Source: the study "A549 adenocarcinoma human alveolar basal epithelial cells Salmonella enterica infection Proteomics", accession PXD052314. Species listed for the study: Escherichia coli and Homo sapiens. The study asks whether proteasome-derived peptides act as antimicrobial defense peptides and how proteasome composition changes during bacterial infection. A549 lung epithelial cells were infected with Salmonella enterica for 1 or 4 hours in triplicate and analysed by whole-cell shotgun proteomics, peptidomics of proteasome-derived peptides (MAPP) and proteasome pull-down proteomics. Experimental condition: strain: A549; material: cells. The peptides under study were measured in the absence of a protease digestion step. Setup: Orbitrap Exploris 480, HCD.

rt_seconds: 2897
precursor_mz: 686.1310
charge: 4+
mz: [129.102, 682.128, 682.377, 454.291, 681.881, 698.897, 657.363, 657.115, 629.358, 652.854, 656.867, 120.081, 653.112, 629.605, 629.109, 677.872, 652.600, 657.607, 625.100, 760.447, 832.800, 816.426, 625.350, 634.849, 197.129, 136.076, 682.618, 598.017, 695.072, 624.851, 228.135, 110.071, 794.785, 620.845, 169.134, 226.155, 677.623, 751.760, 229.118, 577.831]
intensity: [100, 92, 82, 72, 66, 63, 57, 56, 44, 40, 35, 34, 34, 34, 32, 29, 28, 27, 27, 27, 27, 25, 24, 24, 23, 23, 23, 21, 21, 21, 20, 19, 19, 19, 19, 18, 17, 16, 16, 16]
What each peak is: Imm-Y at 136.076, y2-H2O at 228.135, y2-NH3 at 229.118, b9++ at 577.831, b15+++ at 598.017, y11++ at 624.851, y11++ 13C at 625.350, b10++ at 634.849, precursor-NH3++++ at 681.881, precursor-NH3++++ 13C at 682.128, precursor-NH3++++ 13C2 at 682.377, b17+++ at 695.072, b11++ at 698.897, b19+++ at 760.447, b20+++ at 794.785, b21+++ at 832.800
Best hit: NRRQLEMILNKPGLKYKPVCNQV
Match confidence: 90%
PTMs: none
Error: -1.6 ppm
Explained intensity: 40%
Bond coverage: 9 of 22
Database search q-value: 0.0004
Measured neutral mass: 2740.495 Da